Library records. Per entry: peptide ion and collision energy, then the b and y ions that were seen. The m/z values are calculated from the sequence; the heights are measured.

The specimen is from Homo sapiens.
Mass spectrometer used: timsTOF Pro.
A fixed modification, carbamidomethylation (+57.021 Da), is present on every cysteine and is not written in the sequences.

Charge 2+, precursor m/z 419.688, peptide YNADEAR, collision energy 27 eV
246.156 52.4 y2
375.199 89.8 y3
490.226 76.2 y4
561.263 100.0 y5
675.306 61.9 y6

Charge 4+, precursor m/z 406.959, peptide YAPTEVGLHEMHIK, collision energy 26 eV
235.108 31.0 b2
260.197 100.0 y2
397.703 50.3 y6++
433.208 34.8 b4
482.755 94.2 y8++
528.296 38.1 y4
532.289 60.0 y9++
549.267 68.4 b10++
562.251 56.8 b5
647.335 61.3 y11++
657.339 45.2 y5
661.319 47.8 b6
794.398 70.3 y6
907.482 33.5 y7
964.503 25.8 y8
1063.572 31.0 y9
1192.614 58.1 y10

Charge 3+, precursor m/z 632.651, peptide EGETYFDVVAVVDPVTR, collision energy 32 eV
276.167 54.5 y2
472.288 66.1 y4
580.225 41.8 b5
587.315 47.9 y5
686.383 66.1 y6
785.452 96.4 y7
842.320 93.9 b7
856.489 87.9 y8
941.389 100.0 b8
955.557 49.7 y9
1040.457 13.9 b9
1111.494 25.5 b10

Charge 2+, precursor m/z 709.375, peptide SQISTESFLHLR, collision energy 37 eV
216.098 100.0 b2
425.262 90.8 y3
538.346 40.5 y4
685.414 51.9 y5
772.446 72.5 y6
901.489 77.1 y7
993.489 64.1 b9
1002.537 86.3 y8
1089.569 52.7 y9
1202.653 90.8 y10